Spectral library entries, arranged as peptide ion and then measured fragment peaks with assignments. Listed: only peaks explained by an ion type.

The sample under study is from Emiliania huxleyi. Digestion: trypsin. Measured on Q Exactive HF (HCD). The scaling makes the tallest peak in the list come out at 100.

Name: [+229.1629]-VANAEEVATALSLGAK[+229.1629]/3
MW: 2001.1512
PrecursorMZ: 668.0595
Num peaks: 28
102.055 18 immonium E
143.118 3 int VA-CO
145.097 5 int AT-CO
155.082 12 int AT-H2O
171.113 3 int VA
173.092 9 int AT
173.129 7 int LS-CO
183.113 7 int LS-H2O
201.087 5 int AE
201.124 6 int LS
230.170 95 tag ion
241.082 9 int EE-H2O
259.093 9 int EE
301.244 4 a1
329.239 14 b1
376.276 83 y1
400.276 9 b2
447.313 41 y2
486.325 3 a3
504.335 100 y3
514.319 18 b3
585.356 30 b4
617.418 16 y4
704.451 11 y5
714.399 25 b5
843.441 92 b6
942.511 11 b7
1013.547 5 b8
Confidence: 99%

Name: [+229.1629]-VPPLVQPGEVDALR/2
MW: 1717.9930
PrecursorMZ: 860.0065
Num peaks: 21
158.093 4 y1-NH3
175.119 14 y1
230.171 100 tag ion
284.124 3 int PGE
301.244 30 a1
308.197 5 int PPL
310.213 3 int PLV
329.239 21 b1
359.240 15 y3
383.193 2 int PGEV
407.266 6 int PPLV
438.272 2 int PLVQ
498.220 2 int PGEVD
535.325 4 int PPLVQ
573.336 4 y5
695.889 2 y13(2+)
856.453 10 y8
967.484 2 y9-NH3
984.512 2 y9
1083.580 3 y10
1390.772 4 y13
Confidence: 99%

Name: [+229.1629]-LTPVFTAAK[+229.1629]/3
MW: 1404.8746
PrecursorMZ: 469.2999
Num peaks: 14
120.081 100 immonium F
230.170 89 tag ion
315.259 12 a1
343.254 25 b1
376.276 47 y1
416.307 4 a2
426.291 17 b2-H2O
444.302 58 b2
447.313 54 y2
518.350 18 y3
523.344 5 b3-H2O
612.428 14 a4
619.398 6 y4
640.423 32 b4
Confidence: 99%

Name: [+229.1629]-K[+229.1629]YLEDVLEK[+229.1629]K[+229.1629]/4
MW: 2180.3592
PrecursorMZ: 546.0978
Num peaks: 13
136.076 4 immonium Y
230.170 76 tag ion
294.218 3 b1(2+)
359.249 3 y1-NH3
367.271 3 y2(2+)
375.749 4 b2(2+)
376.276 100 y1
431.792 2 y3(2+)
432.292 3 b3(2+)
488.334 2 y4(2+)
496.813 2 b4(2+)
537.869 4 y5(2+)
554.326 11 b5(2+)
Confidence: 99%